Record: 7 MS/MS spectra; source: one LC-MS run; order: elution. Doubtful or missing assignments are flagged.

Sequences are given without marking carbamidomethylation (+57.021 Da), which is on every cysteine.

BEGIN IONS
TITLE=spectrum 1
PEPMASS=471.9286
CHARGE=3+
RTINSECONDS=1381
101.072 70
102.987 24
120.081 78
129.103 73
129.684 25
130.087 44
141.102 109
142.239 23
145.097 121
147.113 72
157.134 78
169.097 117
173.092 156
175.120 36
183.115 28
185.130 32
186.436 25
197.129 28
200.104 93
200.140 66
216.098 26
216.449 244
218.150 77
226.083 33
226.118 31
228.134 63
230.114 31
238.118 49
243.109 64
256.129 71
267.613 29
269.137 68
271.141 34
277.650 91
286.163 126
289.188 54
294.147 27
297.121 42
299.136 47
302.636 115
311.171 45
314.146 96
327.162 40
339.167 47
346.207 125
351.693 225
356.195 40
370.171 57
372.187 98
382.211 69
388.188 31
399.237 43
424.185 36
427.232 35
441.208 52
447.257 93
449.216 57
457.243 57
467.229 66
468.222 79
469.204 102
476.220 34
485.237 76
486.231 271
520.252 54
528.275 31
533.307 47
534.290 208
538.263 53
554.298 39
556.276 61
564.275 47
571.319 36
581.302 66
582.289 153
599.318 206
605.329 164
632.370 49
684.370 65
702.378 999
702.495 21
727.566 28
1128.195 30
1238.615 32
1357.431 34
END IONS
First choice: TAAQNIIPASTGAAK
Estimated probability: 0.99
Molecular formula: C60H104N18O21 | Precursor error: +1.2 ppm | Taxon: Echinococcus multilocularis
Identified fragments:
147.113	y(1)
218.150	y(2)
289.188	y(3)
145.097	y(3)++
346.207	y(4)
447.257	y(5)
534.290	y(6)
605.329	y(7)
702.378	y(8)
351.693	y(8)++
173.092	b(2)
372.187	b(4)
486.231	b(5)
599.318	b(6)
129.103	y(1)-H2O
130.087	y(1)-NH3
200.140	y(2)-H2O
684.370	y(8)-H2O
226.118	b(3)-H2O
468.222	b(5)-H2O
469.204	b(5)-NH3
581.302	b(6)-H2O
582.289	b(6)-NH3
571.319	a(6)
141.102	internal PA-CO
169.097	internal PA
200.104	internal AQ
228.134	internal NI
230.114	internal TGA
238.118	internal PAS-H2O
243.109	internal QN
256.129	internal PAS
271.141	internal AAQ
314.146	internal AQN
356.195	internal QNI
427.232	internal AQNI
485.237	internal PASTGA
101.072	imm Q

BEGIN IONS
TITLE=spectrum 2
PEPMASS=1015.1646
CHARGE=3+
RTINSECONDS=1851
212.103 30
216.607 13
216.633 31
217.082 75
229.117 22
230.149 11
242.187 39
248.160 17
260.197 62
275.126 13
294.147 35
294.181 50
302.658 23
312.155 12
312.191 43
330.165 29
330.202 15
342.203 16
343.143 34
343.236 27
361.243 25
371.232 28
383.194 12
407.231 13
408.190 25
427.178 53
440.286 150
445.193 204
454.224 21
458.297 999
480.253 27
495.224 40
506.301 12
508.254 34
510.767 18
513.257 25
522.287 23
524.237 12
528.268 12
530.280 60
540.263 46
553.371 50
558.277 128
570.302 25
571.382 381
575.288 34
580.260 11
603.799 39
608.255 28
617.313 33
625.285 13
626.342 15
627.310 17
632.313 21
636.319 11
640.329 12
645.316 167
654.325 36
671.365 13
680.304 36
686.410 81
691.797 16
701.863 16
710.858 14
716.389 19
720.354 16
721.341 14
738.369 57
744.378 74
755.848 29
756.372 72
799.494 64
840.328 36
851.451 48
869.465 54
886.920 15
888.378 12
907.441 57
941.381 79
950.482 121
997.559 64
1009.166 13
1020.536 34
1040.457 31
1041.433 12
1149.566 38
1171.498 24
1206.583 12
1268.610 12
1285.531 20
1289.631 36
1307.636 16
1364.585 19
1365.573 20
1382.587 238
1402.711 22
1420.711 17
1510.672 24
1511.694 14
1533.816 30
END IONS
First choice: ALADHHVYLEGTLLKPNMVTCGQSCTK
Estimated probability: 0.99
Molecular formula: C130H211N37O41S3 | Precursor error: -0.2 ppm
Identified fragments:
248.160	y(2)
408.190	y(3)
495.224	y(4)
680.304	y(6)
840.328	y(7)
941.381	y(8)
1040.457	y(9)
1171.498	y(10)
1285.531	y(11)
1382.587	y(12)
691.797	y(12)++
1510.672	y(13)
755.848	y(13)++
1268.610	y(22)++
508.254	b(5)
645.316	b(6)
744.378	b(7)
907.441	b(8)
454.224	b(8)++
1020.536	b(9)
510.767	b(9)++
1149.566	b(10)
575.288	b(10)++
1206.583	b(11)
603.799	b(11)++
1307.636	b(12)
654.325	b(12)++
1420.711	b(13)
710.858	b(13)++
1533.816	b(14)
230.149	y(2)-H2O
1364.585	y(12)-H2O
1365.573	y(12)-NH3
627.310	b(6)-H2O
1289.631	b(12)-H2O
1402.711	b(13)-H2O
701.863	b(13)-H2O++
480.253	a(5)
617.313	a(6)
716.389	a(7)
1009.166	prec-H2O+++
343.143	internal PNM

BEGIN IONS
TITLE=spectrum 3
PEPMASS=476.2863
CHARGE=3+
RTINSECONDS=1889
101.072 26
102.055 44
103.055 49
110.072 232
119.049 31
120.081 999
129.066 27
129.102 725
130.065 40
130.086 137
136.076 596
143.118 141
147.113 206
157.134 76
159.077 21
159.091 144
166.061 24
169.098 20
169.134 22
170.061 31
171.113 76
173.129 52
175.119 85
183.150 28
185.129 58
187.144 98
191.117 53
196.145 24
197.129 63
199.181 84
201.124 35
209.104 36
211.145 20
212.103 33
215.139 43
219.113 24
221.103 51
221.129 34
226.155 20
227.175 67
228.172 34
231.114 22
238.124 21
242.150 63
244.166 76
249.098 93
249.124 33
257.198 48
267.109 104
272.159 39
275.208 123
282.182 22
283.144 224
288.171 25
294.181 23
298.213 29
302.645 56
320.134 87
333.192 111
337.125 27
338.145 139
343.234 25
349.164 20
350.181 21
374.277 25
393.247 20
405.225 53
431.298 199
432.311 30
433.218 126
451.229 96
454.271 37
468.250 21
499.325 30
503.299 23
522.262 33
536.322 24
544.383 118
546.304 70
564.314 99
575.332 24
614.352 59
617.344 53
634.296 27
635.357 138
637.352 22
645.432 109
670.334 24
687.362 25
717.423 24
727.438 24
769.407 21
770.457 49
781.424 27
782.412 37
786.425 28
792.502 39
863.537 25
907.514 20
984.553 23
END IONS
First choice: EHALLAFTLGVKK
Estimated probability: 0.99
Molecular formula: C67H111N17O17 | Precursor error: +1.9 ppm
Identified fragments:
147.113	y(1)
275.208	y(2)
374.277	y(3)
431.298	y(4)
544.383	y(5)
645.432	y(6)
792.502	y(7)
863.537	y(8)
267.109	b(2)
338.145	b(3)
451.229	b(4)
564.314	b(5)
635.357	b(6)
782.412	b(7)
129.102	y(1)-H2O
130.086	y(1)-NH3
257.198	y(2)-H2O
249.098	b(2)-H2O
320.134	b(3)-H2O
433.218	b(4)-H2O
546.304	b(5)-H2O
617.344	b(6)-H2O
102.055	a(1)
536.322	a(5)
143.118	internal LG-CO
157.134	internal AL-CO
171.113	internal LG
185.129	internal AL
187.144	internal TL-CO
191.117	internal AF-CO
197.129	internal TL-H2O
199.181	internal LL-CO
209.104	internal HA
215.139	internal TL
219.113	internal AF
221.129	internal FT-CO
227.175	internal LL
228.172	internal VK
231.114	internal FT-H2O
249.124	internal FT
272.159	internal TLG
298.213	internal ALL
110.072	imm H
120.081	imm F

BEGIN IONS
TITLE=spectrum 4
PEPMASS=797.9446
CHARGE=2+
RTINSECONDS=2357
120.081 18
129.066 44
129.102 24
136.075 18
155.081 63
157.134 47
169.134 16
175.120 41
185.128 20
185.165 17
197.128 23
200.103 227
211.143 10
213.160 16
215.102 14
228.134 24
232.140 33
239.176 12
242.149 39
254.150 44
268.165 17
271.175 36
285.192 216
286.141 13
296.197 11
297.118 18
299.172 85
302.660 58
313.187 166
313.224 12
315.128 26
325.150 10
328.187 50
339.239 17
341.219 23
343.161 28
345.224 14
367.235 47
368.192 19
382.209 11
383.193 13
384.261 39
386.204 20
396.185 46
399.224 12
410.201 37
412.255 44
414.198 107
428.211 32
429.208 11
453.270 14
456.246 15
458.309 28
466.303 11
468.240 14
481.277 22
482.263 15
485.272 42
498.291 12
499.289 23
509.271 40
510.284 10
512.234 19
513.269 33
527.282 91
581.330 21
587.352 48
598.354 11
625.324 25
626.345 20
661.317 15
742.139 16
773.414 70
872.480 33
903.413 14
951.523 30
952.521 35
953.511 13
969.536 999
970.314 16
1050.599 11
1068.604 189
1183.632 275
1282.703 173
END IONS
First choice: AGAIVDVPVGEELLGR
Estimated probability: 0.99
Molecular formula: C70H119N19O23 | Precursor error: +1.3 ppm | Taxon: Echinococcus multilocularis
Identified fragments:
175.120	y(1)
232.140	y(2)
345.224	y(3)
458.309	y(4)
587.352	y(5)
773.414	y(7)
872.480	y(8)
969.536	y(9)
485.272	y(9)++
1068.604	y(10)
1183.632	y(11)
1282.703	y(12)
129.066	b(2)
200.103	b(3)
313.187	b(4)
412.255	b(5)
527.282	b(6)
626.345	b(7)
951.523	y(9)-H2O
1050.599	y(10)-H2O
509.271	b(6)-H2O
285.192	a(4)
384.261	a(5)
499.289	a(6)
598.354	a(7)
157.134	internal AI-CO
169.134	internal VP-CO
185.128	internal AI
185.165	internal IV-CO
197.128	internal VP
213.160	internal IV
215.102	internal VD
242.149	internal GAI
254.150	internal PVG
286.141	internal VGE
296.197	internal VPV
328.187	internal IVD
341.219	internal GAIV
383.193	internal PVGE
399.224	internal AIVD
512.234	internal PVGEE
625.324	internal PVGEEL
952.521	y(9)-H2O isotope

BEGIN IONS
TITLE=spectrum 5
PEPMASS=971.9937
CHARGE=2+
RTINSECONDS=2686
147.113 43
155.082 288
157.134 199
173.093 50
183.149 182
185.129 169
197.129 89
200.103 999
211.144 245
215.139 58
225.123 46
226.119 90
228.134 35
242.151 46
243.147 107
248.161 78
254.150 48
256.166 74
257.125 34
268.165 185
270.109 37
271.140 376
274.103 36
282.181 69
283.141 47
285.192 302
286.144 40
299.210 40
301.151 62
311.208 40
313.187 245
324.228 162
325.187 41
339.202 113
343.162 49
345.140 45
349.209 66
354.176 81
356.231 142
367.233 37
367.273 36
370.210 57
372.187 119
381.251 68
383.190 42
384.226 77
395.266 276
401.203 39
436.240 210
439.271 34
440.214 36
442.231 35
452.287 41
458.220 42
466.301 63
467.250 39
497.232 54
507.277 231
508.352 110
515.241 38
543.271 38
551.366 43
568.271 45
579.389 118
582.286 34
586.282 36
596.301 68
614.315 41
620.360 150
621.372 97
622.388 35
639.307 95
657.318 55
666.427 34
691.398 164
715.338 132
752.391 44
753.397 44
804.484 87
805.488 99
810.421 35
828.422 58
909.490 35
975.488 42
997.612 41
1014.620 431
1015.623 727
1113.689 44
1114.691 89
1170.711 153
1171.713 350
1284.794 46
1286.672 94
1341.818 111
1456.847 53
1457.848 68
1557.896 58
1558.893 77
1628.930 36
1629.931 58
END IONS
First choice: ELEIGDPLTFLPEEGAGR
Estimated probability: 0.60
Identified fragments:
715.338	y(7)
828.422	y(8)
975.488	y(9)
1286.672	y(12)
657.318	b(6)
810.421	y(8)-H2O
225.123	b(2)-H2O
467.250	b(4)-H2O
639.307	b(6)-H2O
215.139	a(2)
Probable co-eluting peptide: GAAIATDGLGVPIIALASTTK, charge 2, m/z 970.56; its peaks: y(1) 147.113, b(3) 200.103, y(2) 248.161, b(4) 313.187, y(3) 349.209, b(5) 384.226, y(4) 436.240, y(5) 507.277, y(6) 620.360, y(7) 691.398, y(8) 804.484, y(10) 1014.620, y(11) 1113.689, y(12) 1170.711

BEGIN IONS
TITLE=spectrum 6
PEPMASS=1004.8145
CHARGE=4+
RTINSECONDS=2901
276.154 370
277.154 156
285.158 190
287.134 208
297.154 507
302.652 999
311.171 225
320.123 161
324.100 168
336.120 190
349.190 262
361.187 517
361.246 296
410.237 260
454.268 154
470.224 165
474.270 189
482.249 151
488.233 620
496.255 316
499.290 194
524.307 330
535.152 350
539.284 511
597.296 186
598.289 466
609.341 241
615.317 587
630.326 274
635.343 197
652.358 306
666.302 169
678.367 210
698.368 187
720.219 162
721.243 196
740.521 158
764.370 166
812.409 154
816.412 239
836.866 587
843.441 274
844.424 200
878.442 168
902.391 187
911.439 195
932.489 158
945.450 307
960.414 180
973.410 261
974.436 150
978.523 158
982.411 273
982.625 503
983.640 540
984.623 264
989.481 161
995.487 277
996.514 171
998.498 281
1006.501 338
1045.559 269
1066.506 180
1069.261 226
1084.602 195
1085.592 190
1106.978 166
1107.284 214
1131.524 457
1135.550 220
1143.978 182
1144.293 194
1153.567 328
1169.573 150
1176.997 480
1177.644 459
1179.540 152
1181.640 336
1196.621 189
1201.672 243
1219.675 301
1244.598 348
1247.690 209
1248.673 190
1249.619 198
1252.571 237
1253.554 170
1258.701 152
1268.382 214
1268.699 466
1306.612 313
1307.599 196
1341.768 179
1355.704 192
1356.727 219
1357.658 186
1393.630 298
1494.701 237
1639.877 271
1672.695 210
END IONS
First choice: NVFIIGATNRPDIIDGAILRPGRLDQLIYIPLPDEK
Estimated probability: 0.90
Molecular formula: C183H299N49O52 | Precursor error: +0.8 ppm | Taxon: Echinococcus multilocularis
Identified fragments:
276.154	y(2)
488.233	y(4)
698.368	y(6)
1143.978	y(31)+++
1181.640	y(32)+++
1268.382	y(34)+++
361.187	b(3)
474.270	b(4)
1639.877	b(15)
1069.261	b(29)+++
1176.997	b(32)+++
1247.690	b(34)+++
470.224	y(4)-H2O
932.489	b(18)-NH3++

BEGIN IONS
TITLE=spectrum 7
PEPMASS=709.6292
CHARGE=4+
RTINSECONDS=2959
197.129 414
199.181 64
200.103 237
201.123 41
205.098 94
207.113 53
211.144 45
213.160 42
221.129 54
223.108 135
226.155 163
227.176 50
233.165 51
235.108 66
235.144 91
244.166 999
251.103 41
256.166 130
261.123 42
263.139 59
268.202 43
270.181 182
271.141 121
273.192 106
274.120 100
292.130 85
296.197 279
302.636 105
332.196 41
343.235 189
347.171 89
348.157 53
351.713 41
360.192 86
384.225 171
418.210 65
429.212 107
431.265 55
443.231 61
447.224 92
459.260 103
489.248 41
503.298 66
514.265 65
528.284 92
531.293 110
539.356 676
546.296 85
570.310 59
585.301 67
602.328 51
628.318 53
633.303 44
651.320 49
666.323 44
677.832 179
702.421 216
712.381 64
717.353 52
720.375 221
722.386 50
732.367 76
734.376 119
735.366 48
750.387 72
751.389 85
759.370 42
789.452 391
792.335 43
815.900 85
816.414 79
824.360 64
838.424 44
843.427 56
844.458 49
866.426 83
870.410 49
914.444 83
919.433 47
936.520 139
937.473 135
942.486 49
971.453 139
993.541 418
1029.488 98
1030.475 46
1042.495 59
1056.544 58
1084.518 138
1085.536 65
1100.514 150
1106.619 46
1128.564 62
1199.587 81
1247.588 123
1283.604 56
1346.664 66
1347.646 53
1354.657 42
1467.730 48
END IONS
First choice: LAAQFADAMLQHGIYVIGFSYPVVPK
Estimated probability: 0.99
Molecular formula: C135H203N31O34S | Precursor error: +1.7 ppm | Taxon: Echinococcus multilocularis
Identified fragments:
244.166	y(2)
343.235	y(3)
539.356	y(5)
270.181	y(5)++
702.421	y(6)
351.713	y(6)++
789.452	y(7)
936.520	y(8)
993.541	y(9)
1106.619	y(10)
256.166	b(3)
384.225	b(4)
531.293	b(5)
602.328	b(6)
717.353	b(7)
919.433	b(9)
1354.657	b(13)
677.832	b(13)++
1467.730	b(14)
734.376	b(14)++
815.900	b(15)++
226.155	y(2)-H2O
514.265	b(5)-NH3
585.301	b(6)-NH3
503.298	a(5)
197.129	internal PV
200.103	internal AQ
205.098	internal GF
207.113	internal FS-CO
213.160	internal VI
223.108	internal SY-CO
235.108	internal FS
235.144	internal YV-CO
251.103	internal SY
261.123	internal YP
263.139	internal YV
271.141	internal AAQ
274.120	internal GFS-H2O
292.130	internal GFS
296.197	internal PVV
347.171	internal AQF
348.157	internal SYP
360.192	internal YPV
418.210	internal AAQF
447.224	internal SYPV
459.260	internal YPVV

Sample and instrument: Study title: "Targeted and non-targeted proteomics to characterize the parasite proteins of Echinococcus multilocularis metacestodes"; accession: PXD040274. organism=Echinococcus multilocularis. Recorded for this sample: material: metacestode vesicle tissue; method: nanoLC C18, Q Exactive, data-dependent label-free. Protein cleavage by trypsin. Fragmentation used: HCD.